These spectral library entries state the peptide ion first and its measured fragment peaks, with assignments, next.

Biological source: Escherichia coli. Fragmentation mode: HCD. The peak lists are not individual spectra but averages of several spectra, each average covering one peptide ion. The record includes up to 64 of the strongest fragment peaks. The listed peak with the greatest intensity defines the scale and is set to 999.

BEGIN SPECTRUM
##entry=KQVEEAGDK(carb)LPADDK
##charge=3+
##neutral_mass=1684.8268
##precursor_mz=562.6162
m=101.071 h=134 imm(Q)
m=101.107 h=42 a1
m=102.055 h=122 imm(E)
m=110.072 h=127
m=112.051 h=102
m=120.081 h=166 b2-H2O^2+
m=127.087 h=469
m=128.070 h=58
m=129.102 h=713 y1-H2O
m=130.086 h=250 y1-NH3
m=136.062 h=272
m=136.076 h=129
m=141.102 h=52
m=147.113 h=389 y1
m=152.057 h=411
m=165.069 h=118
m=169.097 h=130
m=173.092 h=101
m=175.119 h=109
m=187.144 h=180
m=212.103 h=51
m=215.139 h=40
m=216.134 h=59
m=234.145 h=356
m=239.150 h=44 b2-H2O
m=244.129 h=45 y2-H2O
m=262.140 h=236 y2
m=270.108 h=42
m=273.132 h=173 y5^2+
m=284.124 h=145 int PAD
m=288.117 h=40
m=347.206 h=46
m=356.230 h=110 b3
m=377.166 h=148 y3
m=399.151 h=229 int PADD
m=417.159 h=42
m=448.204 h=113 y4
m=485.270 h=49 b4
m=494.264 h=39
m=499.297 h=142
m=530.793 h=312
m=540.594 h=126
m=545.258 h=999 y5
m=547.273 h=53
m=576.290 h=143
m=576.801 h=41
m=614.313 h=163 b5
m=640.329 h=182 y6-H2O
m=658.340 h=211 y6
m=674.323 h=121
m=691.335 h=120
m=704.843 h=146
m=742.374 h=42 b7
m=759.851 h=45
m=760.359 h=155
m=773.861 h=45
m=774.363 h=56
m=845.399 h=145
m=857.401 h=210 b8
m=874.424 h=349
m=909.398 h=177
m=985.486 h=44
m=993.474 h=41
m=1011.470 h=154 b9-NH3
END SPECTRUM
ID confidence: 0.99

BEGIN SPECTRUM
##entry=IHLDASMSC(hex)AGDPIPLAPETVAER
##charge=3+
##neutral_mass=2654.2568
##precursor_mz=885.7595
m=101.071 h=59
m=104.052 h=49 imm(M)
m=110.071 h=148 imm(H)
m=116.070 h=79
m=120.081 h=174
m=120.287 h=51
m=129.102 h=126
m=130.086 h=71
m=136.076 h=113
m=147.113 h=115
m=157.097 h=51
m=164.037 h=73
m=166.061 h=74
m=167.081 h=71
m=169.097 h=88 int AP
m=169.133 h=71
m=173.129 h=77 int TV-CO
m=175.119 h=289 y1
m=183.149 h=607
m=185.092 h=96
m=187.144 h=52
m=196.060 h=53
m=197.128 h=57
m=201.123 h=245 int TV
m=215.139 h=86
m=227.102 h=71 int PE
m=228.134 h=49
m=229.118 h=124 int LD
m=234.123 h=64
m=237.036 h=112
m=243.133 h=72
m=244.092 h=65 int AGD
m=251.150 h=249 b2
m=258.145 h=49
m=328.150 h=59 int PET
m=330.166 h=79 int ETV
m=340.159 h=51
m=358.160 h=77
m=364.233 h=115 b3
m=427.178 h=79
m=437.215 h=51 int HLDA
m=443.155 h=77
m=445.194 h=58
m=479.263 h=88 b4
m=508.117 h=51
m=550.297 h=130 b5
m=575.316 h=128 y5
m=619.322 h=86 b6-H2O
m=637.335 h=126 b6
m=704.358 h=62 y6
m=750.359 h=71 b7-H2O
m=768.368 h=73 b7
m=801.408 h=636 y7
m=818.419 h=49
m=837.391 h=107 b8-H2O
m=855.407 h=110 b8
m=872.447 h=313 y8
m=876.448 h=66
m=985.526 h=123 y9
m=1082.582 h=999 y10
m=1099.548 h=144
m=1292.717 h=97 y12
m=1344.527 h=56
m=1362.510 h=196
END SPECTRUM
ID confidence: 0.99

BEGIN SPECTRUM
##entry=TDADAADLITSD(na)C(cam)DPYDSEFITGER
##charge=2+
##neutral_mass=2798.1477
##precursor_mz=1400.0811
m=112.087 h=48 imm(R-NH3)
m=120.081 h=39 imm(F)
m=145.956 h=46
m=158.093 h=51 y1-NH3
m=175.119 h=404 y1
m=217.082 h=95 b2
m=233.132 h=68 int PY-CO
m=261.127 h=94 int PY
m=288.120 h=45 b3
m=304.164 h=38 y2
m=332.164 h=125
m=344.158 h=40 y3-NH3
m=361.184 h=92 y3
m=364.151 h=42 int SEF
m=385.135 h=37 b4-H2O
m=403.146 h=85 b4
m=445.208 h=76 y4-NH3
m=456.174 h=37 b5-H2O
m=462.231 h=113 y4
m=474.185 h=47 b5
m=575.316 h=53 y5
m=592.229 h=38 int PYDSE
m=610.245 h=49
m=660.246 h=68 b7
m=682.229 h=238
m=722.383 h=165 y6
m=739.296 h=43 int PYDSEF
m=755.338 h=51
m=809.371 h=55
m=828.329 h=41
m=835.388 h=68
m=851.430 h=49 y7
m=920.451 h=51 y8-H2O
m=938.458 h=624 y8
m=995.434 h=56
m=1012.449 h=41
m=1036.468 h=39 y9-NH3
m=1053.493 h=54 y9
m=1070.460 h=134 y18^2+
m=1085.418 h=73
m=1139.524 h=43
m=1167.491 h=40
m=1198.520 h=40
m=1199.010 h=162 y21^2+
m=1211.505 h=205 b12
m=1269.587 h=70
m=1271.496 h=72
m=1275.555 h=55
m=1283.569 h=36
m=1292.046 h=107 y23^2+
m=1295.590 h=73 y11-H2O
m=1313.603 h=999 y11
m=1318.567 h=57
m=1348.693 h=62
m=1371.553 h=38
m=1378.076 h=60
m=1391.577 h=64 parent-NH3^2+
m=1414.580 h=111
m=1442.531 h=79
m=1443.553 h=52
m=1468.569 h=47
m=1486.564 h=434 b14
m=1588.661 h=99 y13
m=1861.719 h=76 b17
END SPECTRUM
ID confidence: 0.99

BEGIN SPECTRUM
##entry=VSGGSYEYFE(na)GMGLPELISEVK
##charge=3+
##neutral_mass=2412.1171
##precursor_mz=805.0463
m=101.071 h=213
m=102.055 h=227 imm(E)
m=104.053 h=280 imm(M)
m=110.071 h=387
m=120.081 h=922 imm(F)
m=129.102 h=553 y1-H2O
m=130.086 h=370 y1-NH3
m=136.076 h=877 imm(Y)
m=141.103 h=133
m=143.118 h=159 int GL-CO
m=147.113 h=821 y1
m=155.082 h=120
m=159.113 h=766 a2
m=169.097 h=182 b2-H2O
m=171.113 h=167 int GL
m=173.129 h=130 int IS-CO
m=175.119 h=564
m=183.113 h=143 int IS-H2O
m=183.150 h=229 int LP-CO
m=187.108 h=492 b2
m=197.129 h=182
m=199.108 h=393 int PE-CO
m=199.181 h=254 int LI-CO
m=201.124 h=307 int IS
m=211.145 h=290 int LP
m=215.139 h=215 int EL-CO
m=217.082 h=260 int SE
m=223.108 h=103
m=226.120 h=191 b3-H2O
m=227.103 h=999 int PE
m=227.176 h=154 int LI
m=229.119 h=125 int EV
m=243.135 h=204 int EL
m=246.181 h=636 y2
m=271.105 h=109
m=312.156 h=164
m=341.189 h=127
m=357.215 h=213 y3-H2O
m=375.229 h=114 y3
m=457.765 h=273 y8^2+
m=462.256 h=734 y4
m=575.342 h=288 y5
m=669.346 h=225 int PELISE
m=688.427 h=323 y6
m=817.469 h=234 y7
m=865.333 h=190
m=914.521 h=960 y8
m=936.505 h=159
m=1198.462 h=344 b11
m=1200.451 h=169
m=1287.457 h=154
m=1294.673 h=169
m=1358.543 h=342 a13
m=1386.540 h=379 b13
m=1423.720 h=165 y13
m=1471.619 h=397
END SPECTRUM
ID confidence: 0.99

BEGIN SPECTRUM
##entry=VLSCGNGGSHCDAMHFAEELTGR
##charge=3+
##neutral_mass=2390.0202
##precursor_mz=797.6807
m=169.133 h=54
m=173.128 h=75 int LS-CO
m=175.119 h=225 y1
m=183.149 h=132
m=185.165 h=738 a2
m=197.129 h=71 int LT-H2O
m=201.124 h=110 int LS
m=213.160 h=300 b2
m=215.139 h=109 int LT
m=229.118 h=82
m=232.141 h=74 y2
m=261.123 h=84
m=285.134 h=66 int HF
m=333.189 h=107 y3
m=446.273 h=186 y4
m=530.266 h=325 y9^2+
m=575.317 h=241 y5
m=614.702 h=52
m=628.700 h=56
m=631.303 h=104
m=685.242 h=54
m=704.359 h=395 y6
m=720.779 h=209
m=720.951 h=70
m=726.623 h=225
m=734.778 h=202
m=764.315 h=182
m=775.396 h=999 y7
m=791.336 h=148
m=794.310 h=70
m=808.310 h=94
m=922.465 h=975 y8
m=1045.914 h=115
m=1059.521 h=206 y9
m=1080.420 h=120
m=1089.430 h=596
m=1119.328 h=71
m=1129.406 h=87
m=1145.974 h=90
m=1190.568 h=57 y10
m=1200.444 h=113
m=1261.604 h=65 y11
m=1331.487 h=235
END SPECTRUM
ID confidence: 0.99

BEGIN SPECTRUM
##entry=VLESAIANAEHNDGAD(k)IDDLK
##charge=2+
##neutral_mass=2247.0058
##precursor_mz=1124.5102
m=110.072 h=139 imm(H)
m=129.103 h=191 y1-H2O
m=130.087 h=120 y1-NH3
m=147.113 h=266 y1
m=175.120 h=129
m=185.165 h=999 a2
m=199.072 h=120 int ES-H2O
m=201.124 h=100
m=213.160 h=713 b2
m=217.083 h=52 int ES
m=243.135 h=203 int LE
m=258.147 h=93
m=260.197 h=381 y2
m=270.110 h=153 int ESA-H2O
m=272.164 h=90 int SAI
m=288.120 h=126 int ESA
m=312.158 h=102
m=341.148 h=130
m=342.204 h=212 b3
m=343.203 h=68 int SAIA
m=353.220 h=132
m=359.157 h=82
m=375.227 h=156 y3
m=383.194 h=210
m=387.190 h=62
m=411.226 h=91 b4-H2O
m=429.238 h=90 b4
m=458.228 h=98
m=482.264 h=189 b5-H2O
m=490.138 h=59
m=490.254 h=150 y4
m=500.273 h=181 b5
m=603.336 h=153 y5
m=604.183 h=93
m=644.298 h=100
m=701.802 h=189
m=709.360 h=141
m=730.317 h=95
m=765.833 h=90
m=774.841 h=90
m=814.345 h=121 b16-H2O^2+
m=814.835 h=182 b16-NH3^2+
m=823.342 h=598 b16^2+
m=846.424 h=74
m=866.367 h=104 y8-H2O
m=884.375 h=131 y8
m=937.406 h=131 b18^2+
m=986.411 h=170 b19-NH3^2+
m=994.920 h=115 b19^2+
m=1060.570 h=140
m=1115.520 h=98 parent-H2O^2+
m=1547.628 h=52
END SPECTRUM
ID confidence: 0.99